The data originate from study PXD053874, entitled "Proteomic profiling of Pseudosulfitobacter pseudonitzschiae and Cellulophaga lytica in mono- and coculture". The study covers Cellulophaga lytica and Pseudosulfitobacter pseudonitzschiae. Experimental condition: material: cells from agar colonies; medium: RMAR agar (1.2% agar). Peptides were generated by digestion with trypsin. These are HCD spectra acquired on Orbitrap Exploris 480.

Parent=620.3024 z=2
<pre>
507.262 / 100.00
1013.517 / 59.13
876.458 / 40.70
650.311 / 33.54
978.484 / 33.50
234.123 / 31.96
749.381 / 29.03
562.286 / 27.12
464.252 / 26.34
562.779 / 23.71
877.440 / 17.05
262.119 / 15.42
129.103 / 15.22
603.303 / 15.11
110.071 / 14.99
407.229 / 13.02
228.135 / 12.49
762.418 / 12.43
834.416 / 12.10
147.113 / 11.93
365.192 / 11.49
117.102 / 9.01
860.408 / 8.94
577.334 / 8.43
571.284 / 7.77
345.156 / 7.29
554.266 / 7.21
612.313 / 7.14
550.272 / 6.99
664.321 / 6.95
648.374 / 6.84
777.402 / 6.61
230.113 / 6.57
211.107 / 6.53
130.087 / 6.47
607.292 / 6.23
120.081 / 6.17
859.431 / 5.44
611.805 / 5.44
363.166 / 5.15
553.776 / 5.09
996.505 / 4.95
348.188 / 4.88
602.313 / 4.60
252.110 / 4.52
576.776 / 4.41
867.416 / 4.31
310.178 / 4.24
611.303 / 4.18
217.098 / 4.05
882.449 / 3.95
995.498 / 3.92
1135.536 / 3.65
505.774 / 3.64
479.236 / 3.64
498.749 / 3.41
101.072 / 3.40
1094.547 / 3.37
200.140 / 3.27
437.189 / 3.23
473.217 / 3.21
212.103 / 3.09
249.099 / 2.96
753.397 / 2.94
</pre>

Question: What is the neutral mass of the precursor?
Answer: Computed: 1238.590 Da. Method: (m/z − 1.00728) × 2.

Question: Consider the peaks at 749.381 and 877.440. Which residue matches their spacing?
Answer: For a gap of 128.059, the match is glutamine (Q), with residue mass 128.059.

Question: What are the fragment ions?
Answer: 147.113 = y1, 348.188 = y3, 650.311 = y6, 749.381 = y7, 877.440 = y8, 978.484 = y9, 262.119 = b2, 363.166 = b3, 129.103 = y1-H2O, 130.087 = y1-NH3, 859.431 = y8-H2O, 860.408 = y8-NH3, 345.156 = b3-H2O, 473.217 = b4-H2O, 234.123 = a2, 611.303 = precursor-H2O^2+, 101.072 = imm. Q, 120.081 = imm. F, 611.805 = precursor-H2O^2+ M+1

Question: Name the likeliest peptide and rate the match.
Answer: NFTQVSSQNSK, probability 0.99
Further peaks fit a co-eluting peptide: VQHNNALGPYK (2+), giving 228.135 = b2, 310.178 = y2, 365.192 = b3, 407.229 = y3, 464.252 = y4, 479.236 = b4, 577.334 = y5, 648.374 = y6, 664.321 = b6, 762.418 = y7, 777.402 = b7, 834.416 = b8, 876.458 = y8, 1013.517 = y9